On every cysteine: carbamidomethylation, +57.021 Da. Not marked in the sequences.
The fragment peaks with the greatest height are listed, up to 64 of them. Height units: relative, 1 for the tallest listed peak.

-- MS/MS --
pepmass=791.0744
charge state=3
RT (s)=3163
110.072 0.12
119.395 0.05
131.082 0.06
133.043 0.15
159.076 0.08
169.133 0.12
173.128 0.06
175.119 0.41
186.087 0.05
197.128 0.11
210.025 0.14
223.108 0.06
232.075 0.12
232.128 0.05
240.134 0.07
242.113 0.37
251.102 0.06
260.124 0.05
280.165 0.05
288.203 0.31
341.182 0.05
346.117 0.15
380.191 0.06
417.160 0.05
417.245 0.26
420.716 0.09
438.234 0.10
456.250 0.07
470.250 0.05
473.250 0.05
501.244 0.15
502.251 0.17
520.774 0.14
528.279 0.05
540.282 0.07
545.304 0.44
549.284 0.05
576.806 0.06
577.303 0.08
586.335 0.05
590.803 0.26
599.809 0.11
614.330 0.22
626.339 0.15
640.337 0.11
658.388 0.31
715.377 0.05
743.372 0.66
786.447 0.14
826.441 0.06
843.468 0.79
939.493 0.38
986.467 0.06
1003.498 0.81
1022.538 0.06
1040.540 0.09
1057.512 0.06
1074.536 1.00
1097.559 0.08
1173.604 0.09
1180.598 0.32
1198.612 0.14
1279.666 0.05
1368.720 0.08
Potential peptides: {"SYLHLEPVTGTVACGQIQEIR": "high, 99%"}
Calculated monoisotopic mass: 2370.2002 Da
Share of listed intensity explained: 91%
Cleavages seen: 18 of 20
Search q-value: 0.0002
Protein match: Pregnancy zone protein-like (PZP, A0ABI7YCX2)
Taxon: Felis catus
Annotated peaks: 110.072 immonium H; 131.082 int(TG-CO); 133.043 immonium C(cam); 159.076 int(TG); 169.133 int(PV-CO); 175.119 y1; 186.087 int(GQ); 197.128 int(PV); 223.108 a2; 232.075 int(AC); 242.113 int(TGT-H2O); 251.102 b2; 260.124 int(TGT); 288.203 y2; 346.117 int(CGQ); 380.191 int(HLE); 417.245 y3; 420.716 b7(2+); 470.250 b8(2+); 473.250 a4; 501.244 b4; 502.251 y8(2+); 520.774 b9(2+); 528.279 y4-NH3; 540.282 b10-H2O(2+); 545.304 y4; 549.284 b10(2+); 586.335 a5; 590.803 b11-H2O(2+); 599.809 b11(2+); 614.330 b5; 640.337 b12-H2O(2+); 658.388 y5; 715.377 a6; 743.372 b6; 786.447 y6; 826.441 y7-NH3; 843.468 y7; 939.493 b8; 986.467 y8-NH3; 1003.498 y8; 1022.538 b9-H2O; 1040.540 b9; 1057.512 y9-NH3; 1074.536 y9; 1097.559 b10; 1173.604 y10; 1180.598 b11-H2O; 1198.612 b11; 1279.666 b12-H2O; 1368.720 b13

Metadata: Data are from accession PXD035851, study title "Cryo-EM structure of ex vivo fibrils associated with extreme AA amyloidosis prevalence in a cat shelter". The sample was obtained from Felis catus. The sample: strain: domestic short hair; material: kidney; health: AA amyloidosis with renal failure; setting: animal shelter. The proteins were cleaved with trypsin. Recorded with HCD fragmentation (instrument: Q Exactive).